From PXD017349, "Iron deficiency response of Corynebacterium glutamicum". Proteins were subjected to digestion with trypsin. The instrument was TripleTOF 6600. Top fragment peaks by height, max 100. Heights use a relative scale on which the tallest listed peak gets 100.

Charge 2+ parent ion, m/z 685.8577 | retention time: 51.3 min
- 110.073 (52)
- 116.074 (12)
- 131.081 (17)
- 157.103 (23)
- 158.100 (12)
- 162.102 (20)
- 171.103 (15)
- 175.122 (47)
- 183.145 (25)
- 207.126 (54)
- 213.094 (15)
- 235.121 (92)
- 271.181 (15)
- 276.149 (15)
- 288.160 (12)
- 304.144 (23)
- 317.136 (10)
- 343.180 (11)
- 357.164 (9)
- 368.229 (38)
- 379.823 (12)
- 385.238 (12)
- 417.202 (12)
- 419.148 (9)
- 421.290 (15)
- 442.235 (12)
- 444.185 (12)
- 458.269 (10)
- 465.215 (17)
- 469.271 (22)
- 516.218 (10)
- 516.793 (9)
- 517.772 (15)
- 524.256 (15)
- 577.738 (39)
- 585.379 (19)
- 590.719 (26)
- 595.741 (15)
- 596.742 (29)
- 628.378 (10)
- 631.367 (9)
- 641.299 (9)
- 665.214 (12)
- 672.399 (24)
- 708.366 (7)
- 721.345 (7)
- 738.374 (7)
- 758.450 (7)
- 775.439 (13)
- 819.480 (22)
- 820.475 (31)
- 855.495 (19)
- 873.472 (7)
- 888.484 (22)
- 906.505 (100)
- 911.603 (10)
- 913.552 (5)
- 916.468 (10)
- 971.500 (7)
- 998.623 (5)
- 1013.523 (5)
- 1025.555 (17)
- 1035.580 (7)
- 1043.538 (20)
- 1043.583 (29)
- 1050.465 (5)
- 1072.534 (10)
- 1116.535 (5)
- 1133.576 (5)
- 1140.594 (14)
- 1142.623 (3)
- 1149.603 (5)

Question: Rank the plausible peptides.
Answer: [Acetyl]-TSPHSFSVTPIR
Match probability: 99%
Alternative assignments: none close

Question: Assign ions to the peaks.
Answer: 110.073 Imm-H; 116.074 a1; 175.122 y1; 271.181 y2-17; 288.160 int SVT; 368.229 y3-17; 465.215 b4; 469.271 y4-17; 585.379 y5; 672.399 y6; 819.480 y7; 888.484 y8-18; 906.505 y8; 1025.555 y9-18; 1043.583 y9; 1140.594 y10

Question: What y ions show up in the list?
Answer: y1, y5, y6, y7, y8, y9 and y10.

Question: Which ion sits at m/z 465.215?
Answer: The signal at m/z 465.215 corresponds to b4, namely the first 4 residues (TSPH), charge 1+.

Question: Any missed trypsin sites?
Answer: Count: 0.